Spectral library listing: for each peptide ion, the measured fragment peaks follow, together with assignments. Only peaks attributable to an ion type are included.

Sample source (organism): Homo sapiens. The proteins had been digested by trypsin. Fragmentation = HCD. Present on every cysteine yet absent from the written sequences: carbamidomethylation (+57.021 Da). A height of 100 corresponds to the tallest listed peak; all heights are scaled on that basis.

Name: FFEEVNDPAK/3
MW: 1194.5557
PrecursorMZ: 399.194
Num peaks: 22
102.056 11 Imm-E
120.081 100 Imm-F
129.103 28 y(1)-H2O
130.087 16 y(1)-NH3
141.102 10 int(PA-CO)
147.113 32 y(1)
158.105 10 y(3)^2
169.097 11 int(PA)
201.124 17 y(2)-NH3
218.151 21 y(2)
241.082 6 int(EE-H2O)
259.093 14 int(EE)
267.150 50 a(2)
277.119 11 int(FE)
295.145 42 b(2)
315.203 87 y(3)
406.162 13 int(FEE)
424.188 19 b(3)
430.232 13 y(4)
527.246 12 y(5)-NH3
544.275 22 y(5)
553.231 13 b(4)
Match probability: 99%